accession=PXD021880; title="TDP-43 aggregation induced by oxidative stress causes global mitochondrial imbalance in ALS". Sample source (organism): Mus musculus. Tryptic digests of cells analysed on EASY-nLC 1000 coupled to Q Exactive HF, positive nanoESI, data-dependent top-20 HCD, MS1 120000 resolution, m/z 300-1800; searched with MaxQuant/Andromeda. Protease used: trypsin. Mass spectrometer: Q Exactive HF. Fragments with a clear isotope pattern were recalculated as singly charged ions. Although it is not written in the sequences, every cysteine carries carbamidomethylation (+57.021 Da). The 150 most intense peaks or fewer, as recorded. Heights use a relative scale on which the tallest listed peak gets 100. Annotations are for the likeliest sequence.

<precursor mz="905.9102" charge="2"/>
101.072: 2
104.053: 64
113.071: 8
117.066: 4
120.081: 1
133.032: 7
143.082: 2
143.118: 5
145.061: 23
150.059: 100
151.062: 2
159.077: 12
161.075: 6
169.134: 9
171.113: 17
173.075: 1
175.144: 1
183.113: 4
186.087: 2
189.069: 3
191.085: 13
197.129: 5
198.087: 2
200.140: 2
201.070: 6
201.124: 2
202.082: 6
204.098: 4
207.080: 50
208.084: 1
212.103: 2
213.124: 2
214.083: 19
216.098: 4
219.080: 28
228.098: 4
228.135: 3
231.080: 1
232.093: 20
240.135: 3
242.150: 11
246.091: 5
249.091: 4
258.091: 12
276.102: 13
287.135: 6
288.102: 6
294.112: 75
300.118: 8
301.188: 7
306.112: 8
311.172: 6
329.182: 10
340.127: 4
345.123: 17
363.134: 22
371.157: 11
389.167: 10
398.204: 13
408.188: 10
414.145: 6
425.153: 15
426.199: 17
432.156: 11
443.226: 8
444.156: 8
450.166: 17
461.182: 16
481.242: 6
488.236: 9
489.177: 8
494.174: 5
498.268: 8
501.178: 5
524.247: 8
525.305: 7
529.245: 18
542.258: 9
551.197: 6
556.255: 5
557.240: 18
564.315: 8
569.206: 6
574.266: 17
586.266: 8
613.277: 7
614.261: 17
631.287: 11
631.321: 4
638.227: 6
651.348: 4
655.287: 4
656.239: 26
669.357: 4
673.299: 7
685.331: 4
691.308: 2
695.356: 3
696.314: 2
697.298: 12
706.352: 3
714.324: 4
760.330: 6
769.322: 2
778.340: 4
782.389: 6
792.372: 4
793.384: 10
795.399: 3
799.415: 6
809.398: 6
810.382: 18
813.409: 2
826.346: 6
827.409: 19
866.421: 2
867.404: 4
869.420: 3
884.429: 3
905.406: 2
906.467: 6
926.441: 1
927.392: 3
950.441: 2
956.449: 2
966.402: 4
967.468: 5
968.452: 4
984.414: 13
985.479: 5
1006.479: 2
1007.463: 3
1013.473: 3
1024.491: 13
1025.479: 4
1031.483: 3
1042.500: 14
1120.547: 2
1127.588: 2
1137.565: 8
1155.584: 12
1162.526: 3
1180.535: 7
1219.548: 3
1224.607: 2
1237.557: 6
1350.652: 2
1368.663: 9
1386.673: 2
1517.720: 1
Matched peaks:
  104.053 immonium M
  117.066 SG-CO internal
  143.118 a2
  145.061 SG internal
  150.059 y1
  151.062 y1 M+1
  159.077 AS internal
  169.134 PV-CO internal
  171.113 b2
  183.113 IS-H2O internal
  189.069 y2-H2O
  191.085 SM-CO internal
  197.129 PV internal
  198.087 GAS-H2O internal
  201.070 SM-H2O internal
  201.124 IS internal
  202.082 SN internal
  207.080 y2
  208.084 y2 M+1
  214.083 SGS-H2O internal
  216.098 GAS internal
  219.080 SM internal
  232.093 SGS internal
  242.150 b3
  246.091 NM internal
  276.102 y3-H2O
  288.102 SMS-H2O internal
  294.112 y3
  301.188 a4
  306.112 SMS internal
  311.172 b4-H2O
  329.182 b4
  363.134 SGSM internal
  425.153 y4
  426.199 b5-NH3
  443.226 b5
  494.174 y5-H2O
  525.305 PVGTGI internal
  551.197 y6-H2O
  556.255 b6-H2O
  557.240 b6-NH3
  569.206 y6
  574.266 b6
  613.277 b7-H2O
  614.261 b7-NH3
  631.287 b7
  638.227 y7-H2O
  656.239 y7
  769.322 y8
  799.415 a9
  809.398 b9-H2O
  810.382 b9-NH3
  826.346 y9
  827.409 b9
  866.421 b10-H2O
  867.404 b10-NH3
  884.429 b10
  927.392 y10
  966.402 y11-H2O
  967.468 b11-H2O
  968.452 b11-NH3
  984.414 y11
  985.479 b11
  1024.491 b12-H2O
  1025.479 b12-NH3
  1042.500 b12
  1127.588 a13
  1137.565 b13-H2O
  1155.584 b13
  1162.526 y13-H2O
  1180.535 y13
  1219.548 y14-H2O
  1224.607 b14-H2O
  1237.557 y14
  1368.663 b16-H2O
  1386.673 b16
  1517.720 b17
Suggested sequence: IGASNMGPVGTGISGSMSGM [99%]
Modifications: none; Calculated monoisotopic mass: 1809.8059 Da; Matched intensity: 69%; Cleavages seen: 16 of 19; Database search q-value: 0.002; Protein's organism: Mus musculus; Peptide ends: one end was not made by the enzyme; Order taken from the database: I1-G2, P8-V9, G15-S16